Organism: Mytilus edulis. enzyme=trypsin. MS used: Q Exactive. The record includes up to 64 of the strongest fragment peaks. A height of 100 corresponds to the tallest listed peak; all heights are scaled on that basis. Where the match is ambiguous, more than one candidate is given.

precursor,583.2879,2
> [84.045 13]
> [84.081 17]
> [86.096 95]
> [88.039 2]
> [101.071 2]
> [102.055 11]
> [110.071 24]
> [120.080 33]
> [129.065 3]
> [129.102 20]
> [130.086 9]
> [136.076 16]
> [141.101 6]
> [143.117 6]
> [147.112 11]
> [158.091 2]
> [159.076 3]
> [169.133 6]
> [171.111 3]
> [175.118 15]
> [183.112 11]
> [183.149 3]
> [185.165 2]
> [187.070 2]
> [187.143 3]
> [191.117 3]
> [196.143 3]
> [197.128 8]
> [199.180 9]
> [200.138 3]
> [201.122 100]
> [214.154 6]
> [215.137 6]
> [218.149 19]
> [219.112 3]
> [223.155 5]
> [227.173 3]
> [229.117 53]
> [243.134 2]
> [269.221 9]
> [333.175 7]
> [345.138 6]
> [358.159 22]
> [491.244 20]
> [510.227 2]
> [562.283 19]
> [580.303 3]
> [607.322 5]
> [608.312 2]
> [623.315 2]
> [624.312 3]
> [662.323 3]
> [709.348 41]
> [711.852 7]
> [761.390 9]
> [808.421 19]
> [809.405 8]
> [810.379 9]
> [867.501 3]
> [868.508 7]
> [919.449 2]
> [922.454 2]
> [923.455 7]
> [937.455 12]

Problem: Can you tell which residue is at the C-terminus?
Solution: It is lysine (K).

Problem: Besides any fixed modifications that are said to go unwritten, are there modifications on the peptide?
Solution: The answer is no.

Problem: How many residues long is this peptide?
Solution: A total of 11 residues.

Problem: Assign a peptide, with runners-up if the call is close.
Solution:
1) DLEVFAGTDAK [99%]

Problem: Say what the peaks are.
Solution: 84.045 (Imm-E-H2O), 84.081 (Imm-K-NH3), 86.096 (Imm-L/I), 88.039 (a1), 101.071 (internal AG-CO), 102.055 (Imm-E), 120.080 (Imm-F), 129.065 (internal AG), 129.102 (y1-H2O), 130.086 (y1-NH3), 147.112 (y1), 159.076 (internal GT), 187.070 (internal DA), 191.117 (internal FA-CO), 200.138 (y2-H2O), 201.122 (a2), 215.137 (internal LE-CO), 218.149 (y2), 219.112 (internal FA), 229.117 (b2), 243.134 (internal LE), 333.175 (y3), 345.138 (internal AGTD), 358.159 (b3), 491.244 (y5), 562.283 (y6), 709.348 (y7), 808.421 (y8), 919.449 (y9-H2O), 937.455 (y9)

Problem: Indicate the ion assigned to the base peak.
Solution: The peak at m/z 201.122 comes from a2, that is, the first 2 residues (DL), charge 1+, minus CO.

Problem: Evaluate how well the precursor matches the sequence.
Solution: Taking 583.2904 as the calculated m/z, the error equals -4.3 ppm.